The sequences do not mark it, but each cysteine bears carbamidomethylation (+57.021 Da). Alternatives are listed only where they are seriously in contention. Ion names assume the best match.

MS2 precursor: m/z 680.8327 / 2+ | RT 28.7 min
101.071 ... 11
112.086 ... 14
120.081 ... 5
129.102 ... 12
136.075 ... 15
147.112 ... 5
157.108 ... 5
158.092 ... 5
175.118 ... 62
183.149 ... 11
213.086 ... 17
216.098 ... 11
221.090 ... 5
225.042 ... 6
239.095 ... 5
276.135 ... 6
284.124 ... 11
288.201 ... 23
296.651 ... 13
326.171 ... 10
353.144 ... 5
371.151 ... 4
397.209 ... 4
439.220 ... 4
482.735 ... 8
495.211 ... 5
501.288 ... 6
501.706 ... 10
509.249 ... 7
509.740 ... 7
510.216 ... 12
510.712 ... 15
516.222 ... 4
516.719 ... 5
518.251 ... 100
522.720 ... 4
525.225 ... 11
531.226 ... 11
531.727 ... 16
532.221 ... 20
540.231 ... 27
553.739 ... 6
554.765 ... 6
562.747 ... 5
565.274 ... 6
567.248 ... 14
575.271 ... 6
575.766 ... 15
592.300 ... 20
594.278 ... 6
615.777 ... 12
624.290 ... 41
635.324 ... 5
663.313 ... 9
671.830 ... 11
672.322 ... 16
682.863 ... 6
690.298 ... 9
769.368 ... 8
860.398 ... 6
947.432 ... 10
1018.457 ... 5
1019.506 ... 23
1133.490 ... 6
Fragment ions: 112.086 (Imm-R-NH3); 157.108 (y1-H2O); 158.092 (y1-NH3); 175.118 (y1); 183.149 (a2); 213.086 (internal PD); 216.098 (internal ASG); 284.124 (internal PDA); 326.171 (b3); 397.209 (b4); 439.220 (y7^2+); 482.735 (y8^2+); 509.249 (y9-H2O^2+); 509.740 (y9-NH3^2+); 518.251 (y9^2+); 567.248 (y10-NH3^2+); 575.271 (y4-NH3); 575.766 (y10^2+); 592.300 (y4); 615.777 (y11-NH3^2+); 624.290 (y11^2+); 671.830 (p-H2O^2+); 672.322 (p-NH3^2+); 690.298 (y5-NH3); 769.368 (b8); 860.398 (y7-NH3); 947.432 (y8-NH3); 1018.457 (y9-NH3); 1133.490 (y10-NH3)
Proposed sequence: LPDASGIDTCRR
Match confidence: 99%
Runners-up: none
Modified residues: only the fixed ones | Matched intensity: 58% | Backbone bonds with an ion: 7 of 11 | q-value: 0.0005 | Source protein: Transcriptional regulatory protein DevR (DosR) (devR, A0A0K2G7Q0) | Location: 61-72 | Protein's organism: Nitrospira moscoviensis | Observed mass: 1359.651 Da | Order not shown by the fragments: G6-D8, T9-R11

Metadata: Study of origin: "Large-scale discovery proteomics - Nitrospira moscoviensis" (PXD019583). Sample: Nitrospira moscoviensis. The digestion used trypsin. The spectra were recorded on Q Exactive.